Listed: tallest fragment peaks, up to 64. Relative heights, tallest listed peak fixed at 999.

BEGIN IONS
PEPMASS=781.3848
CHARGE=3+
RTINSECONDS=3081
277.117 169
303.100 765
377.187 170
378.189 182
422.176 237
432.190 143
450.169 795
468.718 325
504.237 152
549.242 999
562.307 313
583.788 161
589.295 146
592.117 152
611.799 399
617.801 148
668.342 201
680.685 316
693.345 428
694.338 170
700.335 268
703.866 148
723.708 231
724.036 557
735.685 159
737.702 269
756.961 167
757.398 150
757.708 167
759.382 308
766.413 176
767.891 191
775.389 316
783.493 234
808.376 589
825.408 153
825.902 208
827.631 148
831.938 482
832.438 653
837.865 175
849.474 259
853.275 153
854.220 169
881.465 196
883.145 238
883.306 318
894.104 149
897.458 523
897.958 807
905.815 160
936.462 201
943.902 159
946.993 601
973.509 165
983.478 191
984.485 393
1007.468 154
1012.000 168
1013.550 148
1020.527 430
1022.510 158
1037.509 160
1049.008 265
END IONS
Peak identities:
277.117 int. EF
303.100 b(2)
377.187 y(4)
422.176 a(3)
432.190 int. KDMG
450.169 b(3)
468.718 b(7)^2
504.237 b(8)^2
549.242 b(4)
562.307 y(6)
589.295 b(10)^2
611.799 y(13)^2
617.801 b(11)^2
668.342 y(14)^2
680.685 y(20)^3
693.345 y(7)
703.866 y(15)^2
759.382 b(14)-NH3^2
767.891 b(14)^2
775.389 parent-H2O^3
808.376 b(6)
825.408 b(15)^2
831.938 y(17)^2
832.438 y(17)^2 13C
897.458 y(18)^2
897.958 y(18)^2 13C
936.462 y(9)
946.993 y(19)^2
983.478 b(18)^2
1007.468 b(8)
1012.000 y(20)-NH3^2
1020.527 y(20)^2
1037.509 y(10)
1049.008 b(19)^2
Potential peptides:
- [+42.0106]-MEFVMKQALGGATKDMGKMLGG	99%
PTMs: acetylation on the N-terminus; Chemical formula: C100H168N26O30S4; Precursor mass error: +1.0 ppm; Explained intensity: 66%; Bond coverage: 17 of 21; Protein: Complexin-1 (Cplx1, P63040); Species: Mus musculus

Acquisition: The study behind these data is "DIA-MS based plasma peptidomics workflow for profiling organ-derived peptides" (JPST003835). Source species: Mus musculus. Recorded for this sample: material: cerebellum; extract: endogenous peptide extract. No protease was used to prepare these peptides. Instrument of acquisition: timsTOF HT.